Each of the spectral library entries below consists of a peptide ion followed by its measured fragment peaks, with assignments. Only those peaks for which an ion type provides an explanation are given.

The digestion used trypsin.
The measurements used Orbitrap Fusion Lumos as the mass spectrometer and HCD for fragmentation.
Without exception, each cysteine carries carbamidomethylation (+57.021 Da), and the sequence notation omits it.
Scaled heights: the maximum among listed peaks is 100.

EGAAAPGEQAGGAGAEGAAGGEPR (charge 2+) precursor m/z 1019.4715
175.119 = 7 = y1
187.072 = 9 = b2
200.103 = 11 = internal GAA
240.099 = 10 = b3-H2O
255.146 = 7 = y2-NH3
258.109 = 27 = b3
271.140 = 7 = internal GAAA
272.172 = 55 = y2
284.124 = 47 = internal PGE
301.150 = 15 = a4
311.135 = 20 = b4-H2O
315.130 = 7 = internal GEQ
329.146 = 19 = b4
355.161 = 15 = internal APGE
372.188 = 11 = a5
400.184 = 7 = b5
412.183 = 34 = internal PGEQ
483.220 = 20 = internal PGEQA
515.256 = 14 = y5
586.295 = 14 = y6
657.337 = 7 = y7
714.353 = 31 = y8
819.878 = 37 = y19 2+
820.379 = 42 = y19 2+ isotope
843.396 = 14 = y9
914.436 = 11 = y10
971.455 = 38 = y11
1042.494 = 19 = y12
1099.513 = 26 = y13
1156.535 = 78 = y14
1227.572 = 57 = y15
1338.611 = 10 = y16-NH3
1355.628 = 27 = y16
1484.666 = 8 = y17
1541.691 = 20 = y18
1621.728 = 7 = y19-NH3
1638.745 = 100 = y19
1709.792 = 12 = y20
Certainty: very high, 99%